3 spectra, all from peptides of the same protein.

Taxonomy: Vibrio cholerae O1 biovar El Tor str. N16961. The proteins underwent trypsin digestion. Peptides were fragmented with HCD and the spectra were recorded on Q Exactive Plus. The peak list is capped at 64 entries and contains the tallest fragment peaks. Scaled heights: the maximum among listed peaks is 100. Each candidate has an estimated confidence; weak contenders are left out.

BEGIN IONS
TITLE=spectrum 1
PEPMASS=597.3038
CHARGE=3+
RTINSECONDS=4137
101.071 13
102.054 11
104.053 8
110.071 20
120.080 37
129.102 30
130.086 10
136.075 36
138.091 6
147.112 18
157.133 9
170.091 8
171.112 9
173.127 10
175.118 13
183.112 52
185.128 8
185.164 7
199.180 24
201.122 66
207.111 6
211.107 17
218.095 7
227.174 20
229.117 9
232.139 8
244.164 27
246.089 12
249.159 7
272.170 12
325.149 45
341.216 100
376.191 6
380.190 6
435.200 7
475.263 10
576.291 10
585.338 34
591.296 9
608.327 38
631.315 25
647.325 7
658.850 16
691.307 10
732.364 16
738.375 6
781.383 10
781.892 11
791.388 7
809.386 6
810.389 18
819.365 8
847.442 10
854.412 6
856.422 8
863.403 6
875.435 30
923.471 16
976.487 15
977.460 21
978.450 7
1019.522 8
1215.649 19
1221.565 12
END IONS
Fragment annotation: y1 = 147.112, y2 = 244.164, y3 = 341.216, y3++ = 171.112, y5 = 585.338, y8 = 1019.522, y10 = 1215.649, y10++ = 608.327, y11++ = 658.850, b2 = 229.117, y1-H2O = 129.102, y1-NH3 = 130.086, b2-H2O = 211.107, b3-H2O = 325.149, a1 = 102.054, a2 = 201.122, precursor-H2O+++ = 591.296, internal-NM-CO = 218.095, internal-NM = 246.089, internal-YRD = 435.200, internal-PVYRD = 631.315, immonium M = 104.053, immonium F = 120.080, immonium Y = 136.075
Peptide: EVNMTPVYRDPFPPK 0.99

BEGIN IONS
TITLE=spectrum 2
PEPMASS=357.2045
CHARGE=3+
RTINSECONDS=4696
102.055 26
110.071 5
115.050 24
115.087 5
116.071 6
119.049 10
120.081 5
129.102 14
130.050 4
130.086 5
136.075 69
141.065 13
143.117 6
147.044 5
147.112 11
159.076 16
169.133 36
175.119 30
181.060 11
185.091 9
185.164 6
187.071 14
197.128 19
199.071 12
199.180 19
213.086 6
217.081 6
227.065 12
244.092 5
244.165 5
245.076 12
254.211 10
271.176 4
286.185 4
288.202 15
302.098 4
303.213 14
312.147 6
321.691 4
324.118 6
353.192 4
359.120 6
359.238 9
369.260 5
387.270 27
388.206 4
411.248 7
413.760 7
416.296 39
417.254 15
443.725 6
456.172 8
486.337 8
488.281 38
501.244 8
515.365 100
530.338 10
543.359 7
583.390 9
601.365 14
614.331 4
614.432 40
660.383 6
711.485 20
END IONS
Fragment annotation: y1 = 147.112, y2 = 303.213, y3 = 416.296, y4 = 515.365, y5 = 614.432, y6 = 711.485, y7++ = 413.760, b2 = 115.050, b3 = 244.092, b4 = 359.120, b5 = 456.172, y1-H2O = 129.102, y1-NH3 = 130.086, y2-NH3 = 286.185, internal-GED = 302.098, internal-VIR = 369.260, immonium E = 102.055
Peptide: GGEDPVVIRK 0.99

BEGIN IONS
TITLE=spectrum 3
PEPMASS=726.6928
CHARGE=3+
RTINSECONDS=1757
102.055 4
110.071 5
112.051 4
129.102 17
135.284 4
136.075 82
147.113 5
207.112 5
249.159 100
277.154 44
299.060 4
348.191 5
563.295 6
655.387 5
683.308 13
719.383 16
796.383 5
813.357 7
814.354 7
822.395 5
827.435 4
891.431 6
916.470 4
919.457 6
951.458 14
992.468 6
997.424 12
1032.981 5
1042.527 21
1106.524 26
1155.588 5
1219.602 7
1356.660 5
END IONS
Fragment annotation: y5 = 563.295, y7 = 719.383, y9 = 891.431, y10 = 992.468, y11 = 1106.524, y12 = 1219.602, y13 = 1356.660, y19++ = 951.458, y20++ = 1032.981, b2 = 277.154, b3 = 348.191, b8 = 822.395, y7-CH4SO = 655.387, y9-CH4SO = 827.435, y11-CH4SO = 1042.527, y19-CH4SO++ = 919.457, a2 = 249.159, immonium H = 110.071, immonium Y = 136.075
Peptide: IYASTTNAHINTGDGVGM[Oxidation]ALR 0.99

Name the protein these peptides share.
Succinate dehydrogenase flavoprotein subunit (VC_2089, Q9KQB1).

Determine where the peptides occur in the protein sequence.
IYASTTNAHINTGDGVGMALR (208-228), GGEDPVVIRK (452-461), EVNMTPVYRDPFPPK (570-584).

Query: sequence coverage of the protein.
Residues covered: 46; residues in the protein: 588; coverage: 8%.